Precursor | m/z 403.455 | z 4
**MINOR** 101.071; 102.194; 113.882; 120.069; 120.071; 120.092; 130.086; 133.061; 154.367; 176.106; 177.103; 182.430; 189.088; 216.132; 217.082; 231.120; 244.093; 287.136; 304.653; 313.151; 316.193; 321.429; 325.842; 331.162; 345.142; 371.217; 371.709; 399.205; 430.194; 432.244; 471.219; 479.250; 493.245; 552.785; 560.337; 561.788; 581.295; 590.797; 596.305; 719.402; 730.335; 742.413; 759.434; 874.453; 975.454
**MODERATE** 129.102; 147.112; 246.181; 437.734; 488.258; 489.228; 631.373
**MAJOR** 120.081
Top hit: SKDTGFTDQAKGEVK (99%)
Molecular formula: C68H111N19O26
Backbone bonds with an ion: 11 of 14
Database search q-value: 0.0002
Protein match: CsbD family protein (CPZ25_002860, A0A4P9C4G3)
Protein positions: 2-16
Residues whose order the peaks leave open: S1-K2, T4-G5, G12-E13
Explained peaks: immonium F 120.08, y9^2 488.26, y1-H2O 129.10, y8^2 437.73, b5 489.23, y2 246.18, y1 147.11, y6 631.37, y7-NH3^2 371.71, y1-NH3 130.09, y4 432.24, int(DT) 217.08, int(DT-CO) 189.09, y5 560.34, b5-H2O 471.22, y7-H2O^2 371.22, y10-H2O^2 552.79, y11-H2O^2 581.30, y7 759.43, immonium Q 101.07, y9-H2O^2 479.25, y8 874.45, b3-H2O 313.15, prec-NH3^4 399.21, y7-NH3 742.41, int(TDQ) 345.14, b3 331.16, int(DQ) 244.09, y9^3 325.84, y10^2 561.79, b2 216.13, y6^2 316.19

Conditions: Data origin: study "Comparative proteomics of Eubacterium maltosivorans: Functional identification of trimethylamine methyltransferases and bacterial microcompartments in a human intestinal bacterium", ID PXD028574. Source organism: Eubacterium maltosivorans. The sample: material: cells; medium: basal medium with 2.5 g/L peptone and 2.5 g/L yeast extract; time: late exponential phase. Peptides were generated by digestion with trypsin. The instrument in this experiment was Orbitrap Exploris 480; ions were fragmented by HCD.